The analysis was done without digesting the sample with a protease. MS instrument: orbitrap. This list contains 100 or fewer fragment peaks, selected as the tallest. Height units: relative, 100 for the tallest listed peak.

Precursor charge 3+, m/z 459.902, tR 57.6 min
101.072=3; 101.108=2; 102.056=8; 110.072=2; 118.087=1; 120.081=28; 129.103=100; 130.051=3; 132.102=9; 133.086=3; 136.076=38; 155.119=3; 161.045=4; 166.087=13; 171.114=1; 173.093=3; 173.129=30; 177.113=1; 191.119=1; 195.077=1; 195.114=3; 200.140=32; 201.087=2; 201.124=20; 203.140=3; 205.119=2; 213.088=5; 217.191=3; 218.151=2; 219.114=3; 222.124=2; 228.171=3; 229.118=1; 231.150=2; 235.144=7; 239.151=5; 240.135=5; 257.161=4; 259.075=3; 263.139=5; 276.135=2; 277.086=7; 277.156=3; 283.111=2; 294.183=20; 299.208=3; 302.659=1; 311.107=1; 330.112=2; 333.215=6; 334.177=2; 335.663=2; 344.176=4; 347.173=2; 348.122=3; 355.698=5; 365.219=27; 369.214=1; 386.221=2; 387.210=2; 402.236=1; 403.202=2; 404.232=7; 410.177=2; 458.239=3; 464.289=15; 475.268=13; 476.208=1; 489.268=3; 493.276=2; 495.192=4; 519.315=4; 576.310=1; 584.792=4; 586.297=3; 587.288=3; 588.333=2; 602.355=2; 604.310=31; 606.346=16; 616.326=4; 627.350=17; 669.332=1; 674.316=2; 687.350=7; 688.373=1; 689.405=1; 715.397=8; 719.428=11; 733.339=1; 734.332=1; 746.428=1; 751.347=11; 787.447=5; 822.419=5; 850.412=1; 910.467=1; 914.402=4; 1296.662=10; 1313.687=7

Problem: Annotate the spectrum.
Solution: y1 166.087, y2 294.183, y3 365.219, y4 464.289, y5 627.350, b2 257.161, b3 404.232, b4 475.268, b5 604.310, b5^2 302.659, b6 751.347, b7 914.402, y2-NH3 277.156, y8-CH4SO 910.467, b2-H2O 239.151, b2-NH3 240.135, b3-H2O 386.221, b4-NH3 458.239, b5-H2O 586.297, b5-NH3 587.288, b6-CH4SO 687.350, b6-H2O 733.339, b7-CH4SO 850.412, a1 101.108, int(VAK) 299.208, int(AEM(ox)-H2O) 330.112, int(YVA) 334.177, int(QFA) 347.173, int(AEM(ox)) 348.122, int(M(ox)YV) 410.177, int(FAEM(ox)) 495.192, immonium Q 101.072, immonium E 102.056, immonium F 120.081, immonium Y 136.076

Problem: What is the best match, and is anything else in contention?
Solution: KQFAEM(ox)YVAKF
ID confidence: confident, 99%

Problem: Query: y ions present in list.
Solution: y1, y2, y3, y4 and y5.

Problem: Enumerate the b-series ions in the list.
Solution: b2, b3, b4, b5, b6 and b7.